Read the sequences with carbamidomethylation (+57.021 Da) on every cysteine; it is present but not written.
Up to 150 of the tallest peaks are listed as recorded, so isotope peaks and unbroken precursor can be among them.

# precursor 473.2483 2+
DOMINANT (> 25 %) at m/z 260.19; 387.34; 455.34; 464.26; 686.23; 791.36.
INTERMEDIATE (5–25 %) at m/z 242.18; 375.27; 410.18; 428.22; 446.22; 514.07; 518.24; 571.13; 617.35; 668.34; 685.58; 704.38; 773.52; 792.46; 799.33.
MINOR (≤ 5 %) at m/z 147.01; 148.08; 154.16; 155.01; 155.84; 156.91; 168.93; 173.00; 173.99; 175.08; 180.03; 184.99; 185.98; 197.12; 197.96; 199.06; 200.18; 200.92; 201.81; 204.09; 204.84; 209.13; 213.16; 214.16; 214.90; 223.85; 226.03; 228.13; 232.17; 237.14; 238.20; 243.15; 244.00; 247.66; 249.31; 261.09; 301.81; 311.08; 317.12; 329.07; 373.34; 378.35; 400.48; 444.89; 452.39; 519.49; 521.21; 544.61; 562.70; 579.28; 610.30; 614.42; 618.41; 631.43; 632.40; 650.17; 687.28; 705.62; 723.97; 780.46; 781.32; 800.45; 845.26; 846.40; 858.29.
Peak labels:
* 147.01 = y1 +K
* 260.19 = y2 +I
* 375.27 = y3 +D
* 518.24 = y4 +E[Methyl]
* 617.35 = y5 +V
* 704.38 = y6 +S
* 791.36 = y7 +S
* 444.89 = y8^2 +P
* 155.01 = b2 +GP
* 329.07 = b4 +SS
* 428.22 = b5 +V
* 571.13 = b6 +E[Methyl]
* 686.23 = b7 +D
* 799.33 = b8 +I
* 387.34 = y7-H2O^2
* 410.18 = b5-H2O
* 668.34 = b7-H2O
* 781.32 = b8-H2O
* 464.26 = precursor-H2O^2
* 618.41 = y5 iso1
* 792.46 = y7 iso1
* 800.45 = b8 iso1
Putative peptide: GPSSVE[Methyl]DIK
Estimated confidence: 90%
Formula: C40H68N10O16 | Theoretical neutral mass: 944.4815 Da | Cleavages seen: 8 of 8 | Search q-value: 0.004 | Protein's organism: Homo sapiens | Neutral mass: 944.482 Da | Residues whose order the peaks leave open: none

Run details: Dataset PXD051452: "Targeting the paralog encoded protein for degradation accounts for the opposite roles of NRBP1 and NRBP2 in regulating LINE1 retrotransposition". The sample was sourced from Homo sapiens. Experimental condition: strain: MCF-7; material: cells; extract: immunoprecipitate, in-gel trypsin digest. Enzyme: trypsin. Fragment m/z values are accurate only to about 0.5.